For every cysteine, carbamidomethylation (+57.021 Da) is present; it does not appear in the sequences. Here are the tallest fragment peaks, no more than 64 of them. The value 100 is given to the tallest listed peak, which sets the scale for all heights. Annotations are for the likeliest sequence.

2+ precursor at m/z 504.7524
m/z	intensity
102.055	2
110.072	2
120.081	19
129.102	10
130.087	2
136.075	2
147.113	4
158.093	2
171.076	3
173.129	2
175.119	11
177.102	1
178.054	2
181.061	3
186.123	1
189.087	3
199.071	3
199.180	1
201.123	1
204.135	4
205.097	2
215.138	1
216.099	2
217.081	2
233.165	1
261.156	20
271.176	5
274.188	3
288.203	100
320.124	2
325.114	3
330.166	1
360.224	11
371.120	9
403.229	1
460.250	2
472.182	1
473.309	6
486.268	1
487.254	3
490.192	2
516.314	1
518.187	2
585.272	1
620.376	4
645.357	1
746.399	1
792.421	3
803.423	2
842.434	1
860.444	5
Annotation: y1 +K = 147.11, y2 +G = 204.14, y3 +G = 261.16, y4 +V = 360.22, y5 +L = 473.31, y6 +F = 620.38, y8 +GD = 792.42, b2 +ES = 217.08, y1-H2O = 129.10, y1-NH3 = 130.09, y2-H2O = 186.12, b2-H2O = 199.07, b4-H2O = 371.12, b5-H2O = 518.19, a1 = 102.06, a2 = 189.09, internal GDF = 320.12, immonium F = 120.08
Matches:
* ESGDFLVGGK, probability 99%
Modified residues: none; Chemical formula: C44H69N11O16; Precursor error: -2.1 ppm; Share of listed intensity explained: 38%; Cleavages seen: 7 of 9; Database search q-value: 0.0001

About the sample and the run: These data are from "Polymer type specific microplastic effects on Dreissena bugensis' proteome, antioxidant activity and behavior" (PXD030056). Material from Dreissena rostriformis bugensis was analysed. Quagga mussels (Dreissena bugensis) were exposed for nine days to microplastic particles of polyamide, polyethylene terephthalate, polystyrene or polylactic acid, or to ground mussel shell as a natural particle control. Behaviour, antioxidant enzyme activity and the digestive gland proteome were compared between exposure groups. Sample details: material: digestive gland. Proteins were proteolysed with trypsin. Run on Q Exactive HF-X.